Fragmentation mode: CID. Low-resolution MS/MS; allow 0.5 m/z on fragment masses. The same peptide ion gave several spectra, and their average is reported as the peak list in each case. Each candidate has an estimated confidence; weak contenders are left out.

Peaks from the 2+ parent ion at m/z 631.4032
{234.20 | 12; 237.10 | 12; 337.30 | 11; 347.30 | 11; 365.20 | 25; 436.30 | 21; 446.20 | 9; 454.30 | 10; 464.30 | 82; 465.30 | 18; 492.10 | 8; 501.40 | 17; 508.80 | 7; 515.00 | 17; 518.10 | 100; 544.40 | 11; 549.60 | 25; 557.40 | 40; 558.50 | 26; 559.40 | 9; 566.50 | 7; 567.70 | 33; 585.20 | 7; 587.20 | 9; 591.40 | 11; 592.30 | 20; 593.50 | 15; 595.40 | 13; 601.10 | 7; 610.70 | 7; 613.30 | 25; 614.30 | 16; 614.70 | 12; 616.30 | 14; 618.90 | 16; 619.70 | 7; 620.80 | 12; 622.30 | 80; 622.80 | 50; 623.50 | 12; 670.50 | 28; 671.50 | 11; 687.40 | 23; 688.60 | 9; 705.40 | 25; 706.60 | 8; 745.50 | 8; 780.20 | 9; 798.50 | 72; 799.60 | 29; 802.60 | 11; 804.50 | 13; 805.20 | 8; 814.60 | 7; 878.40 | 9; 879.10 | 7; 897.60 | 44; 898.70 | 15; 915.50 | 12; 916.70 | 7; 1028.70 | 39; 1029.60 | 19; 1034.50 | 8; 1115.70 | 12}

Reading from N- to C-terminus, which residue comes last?
The residue is lysine (K).

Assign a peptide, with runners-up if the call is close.
AGVHVKLPLLSK
Assignment confidence: 99%
Runners-up: n/a

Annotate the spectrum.
- y2, 234.20
- y3, 347.30
- y5, 557.40
- y6, 670.50
- y7, 798.50
- y8, 897.60
- y9^2, 518.10
- y10^2, 567.70
- b4, 365.20
- b5, 464.30
- b6, 592.30
- b7, 705.40
- b8, 802.60
- b9, 915.50
- b10, 1028.70
- b10^2, 515.00
- b11, 1115.70
- y9-H2O^2, 508.80
- b5-H2O, 446.20
- b7-H2O, 687.40
- a4, 337.30
- a5, 436.30
- p-H2O^2, 622.30
- b5 13C, 465.30
- y6 13C, 671.50
- b7-H2O 13C, 688.60
- b7 13C, 706.60
- y7 13C, 799.60
- y8 13C, 898.70
- b10 13C, 1029.60

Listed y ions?
y2, y3, y5, y6, y7, y8, y9 and y10.

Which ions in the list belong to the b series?
b4, b5, b6, b7, b8, b9, b10 and b11.